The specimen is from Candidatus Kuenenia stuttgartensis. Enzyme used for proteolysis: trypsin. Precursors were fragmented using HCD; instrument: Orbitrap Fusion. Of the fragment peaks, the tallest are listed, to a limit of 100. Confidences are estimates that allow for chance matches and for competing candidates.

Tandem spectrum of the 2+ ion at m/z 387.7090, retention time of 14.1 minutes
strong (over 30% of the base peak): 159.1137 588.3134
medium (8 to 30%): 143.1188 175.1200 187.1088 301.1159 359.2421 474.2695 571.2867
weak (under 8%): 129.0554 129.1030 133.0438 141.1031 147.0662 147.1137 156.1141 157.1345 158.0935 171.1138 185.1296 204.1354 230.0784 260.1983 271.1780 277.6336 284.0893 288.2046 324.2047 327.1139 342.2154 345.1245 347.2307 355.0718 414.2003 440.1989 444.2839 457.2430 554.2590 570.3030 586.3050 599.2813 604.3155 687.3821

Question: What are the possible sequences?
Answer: SVNDALR
Probability: 0.99
Competing matches: none in contention

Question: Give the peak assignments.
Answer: 159.1137 = a_2; 588.3134 = y_5; 359.2421 = y_3; 175.1200 = y_1; 571.2867 = y_5-NH3; 474.2695 = y_4; 187.1088 = b_2; 301.1159 = int(NDA); 230.0784 = int(ND); 271.1780 = y_2-NH3; 288.2046 = y_2; 158.0935 = y_1-NH3; 342.2154 = y_3-NH3; 185.1296 = int(AL); 457.2430 = y_4-NH3; 157.1345 = int(AL-CO); 687.3821 = y_6; 570.3030 = y_5-H2O; 414.2003 = int(NDAL)

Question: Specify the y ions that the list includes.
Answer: y1, y2, y3, y4, y5 and y6.

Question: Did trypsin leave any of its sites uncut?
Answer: No, none.

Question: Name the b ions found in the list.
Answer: b2.

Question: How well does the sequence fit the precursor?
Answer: Theoretical m/z = 387.7089, thus error = +0.4 ppm.